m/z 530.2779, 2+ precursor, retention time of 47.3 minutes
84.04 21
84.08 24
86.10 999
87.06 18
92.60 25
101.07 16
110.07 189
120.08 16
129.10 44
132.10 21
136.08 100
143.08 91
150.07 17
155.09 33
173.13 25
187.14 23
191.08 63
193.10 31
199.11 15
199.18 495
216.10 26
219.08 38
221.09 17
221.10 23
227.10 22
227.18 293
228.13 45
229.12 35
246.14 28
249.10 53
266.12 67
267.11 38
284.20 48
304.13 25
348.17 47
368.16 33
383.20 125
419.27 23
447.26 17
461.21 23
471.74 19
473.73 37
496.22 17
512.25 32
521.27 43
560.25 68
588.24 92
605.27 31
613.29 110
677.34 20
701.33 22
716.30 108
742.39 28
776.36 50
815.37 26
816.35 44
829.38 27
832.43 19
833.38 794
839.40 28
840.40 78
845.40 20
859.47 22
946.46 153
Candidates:
#1 ILGYTEHQV - very high
Elemental formula: C48H74N12O15
Precursor mass error: +1.5 ppm
Bonds covered: 8 of 8
Taxon: Homo sapiens
Fragment assignments: {"Imm-E-H2O": 84.04, "Imm-L/I": 86.10, "Imm-Q": 101.07, "Imm-H": 110.07, "Imm-Y": 136.08, "int GY-CO": 193.10, "a2+": 199.18, "int GY": 221.09, "b2+": 227.18, "y2-H2O+": 228.13, "y2-NH3+": 229.12, "y2+": 246.14, "int EH-H2O": 249.10, "int HQ": 266.12, "int EH": 267.11, "b3+": 284.20, "int TEH": 368.16, "y3+": 383.20, "a4+": 419.27, "b4+": 447.26, "b8++": 471.74, "y8++": 473.73, "int TEHQ": 496.22, "y4+": 512.25, "p-H2O++": 521.27, "y5+": 613.29, "y6+": 776.36, "y7-H2O+": 815.37, "y7-NH3+": 816.35, "y7+": 833.38, "y8+": 946.46}

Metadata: The sample material stems from Homo sapiens. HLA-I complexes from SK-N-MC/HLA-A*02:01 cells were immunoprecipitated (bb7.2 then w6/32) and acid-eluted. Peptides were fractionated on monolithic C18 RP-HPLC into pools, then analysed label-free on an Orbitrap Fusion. Recorded for this sample: run type: fraction series; strain: SK-N-MC expressing HLA-A*02:01; material: cells; health: Ewing sarcoma; treatment: interferon gamma; dose: 100 IU/mL; time: 24 h; extract: HLA class I peptides (bb7.2 immunoprecipitation); fraction: 6. No digest: the peptides were measured without adding a protease. Instrument: Orbitrap Fusion, HCD.